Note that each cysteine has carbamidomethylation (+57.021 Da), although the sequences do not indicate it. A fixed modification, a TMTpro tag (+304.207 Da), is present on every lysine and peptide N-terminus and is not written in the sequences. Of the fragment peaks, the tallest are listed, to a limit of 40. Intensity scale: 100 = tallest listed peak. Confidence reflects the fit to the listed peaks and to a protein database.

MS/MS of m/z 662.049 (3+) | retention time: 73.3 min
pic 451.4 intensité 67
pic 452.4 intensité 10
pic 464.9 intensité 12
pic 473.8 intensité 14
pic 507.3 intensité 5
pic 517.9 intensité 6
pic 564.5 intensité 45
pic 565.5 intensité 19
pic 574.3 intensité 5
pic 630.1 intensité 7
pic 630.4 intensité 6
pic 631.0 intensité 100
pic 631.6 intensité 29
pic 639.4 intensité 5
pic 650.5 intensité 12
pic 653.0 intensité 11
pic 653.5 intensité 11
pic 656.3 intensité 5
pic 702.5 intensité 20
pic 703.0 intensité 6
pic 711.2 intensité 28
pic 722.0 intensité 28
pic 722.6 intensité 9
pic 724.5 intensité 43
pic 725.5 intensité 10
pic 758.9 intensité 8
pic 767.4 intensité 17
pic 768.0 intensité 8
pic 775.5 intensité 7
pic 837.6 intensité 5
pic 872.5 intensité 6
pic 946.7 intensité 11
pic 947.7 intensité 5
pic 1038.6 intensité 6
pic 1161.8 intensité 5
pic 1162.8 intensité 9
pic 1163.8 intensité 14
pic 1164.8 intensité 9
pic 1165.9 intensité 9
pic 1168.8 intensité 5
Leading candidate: TTPQTLSNLCLK
Estimated probability: 0.99
Modifications: only the fixed ones
Monoisotopic mass: 1983.1320 Da
Explained intensity: 64%
Measured neutral mass: 1983.125 Da
Stretches of unproven order: T1-T2, P3-L6, S7-N8
Peaks accounted for: y1 at 451.4; y2 at 564.5; y3 at 724.5; y4 at 837.6; y6 at 1038.6; b2 at 507.3; b6 at 946.7; b6²⁺ at 473.8; b8²⁺ at 574.3; b9²⁺ at 631.0; b10²⁺ at 711.2; b11²⁺ at 767.4; b6-H2O²⁺ at 464.9; p-H2O³⁺ at 656.3; y1 iso1 at 452.4; y2 iso1 at 565.5; y3 iso1 at 725.5; b6 iso1 at 947.7

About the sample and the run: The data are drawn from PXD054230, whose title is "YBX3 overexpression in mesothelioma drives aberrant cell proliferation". This sample is of Homo sapiens origin. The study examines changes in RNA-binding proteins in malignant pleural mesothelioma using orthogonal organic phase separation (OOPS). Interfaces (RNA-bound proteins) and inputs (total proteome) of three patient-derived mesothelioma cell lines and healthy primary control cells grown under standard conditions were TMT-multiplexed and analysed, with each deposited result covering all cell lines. OOPS (AGPC phase partition) interfaces and inputs solubilised in RapiGest, reduced, alkylated, trypsin digested, TMTpro labelled, high-pH reverse-phase fractionated; nano-LC C18 on Orbitrap Eclipse, DDA with TMT MS2/MS3. Sample details: material: cultured cells; extract: OOPS interface (RNA-bound proteins); mixed conditions: mesothelioma patient-derived cell lines 7T, 8T, 13T and healthy primary control cells. The protein sample was treated with trypsin for digestion. Ions fragmented via CID. Fragment masses are of low resolution, good to about 0.5 m/z.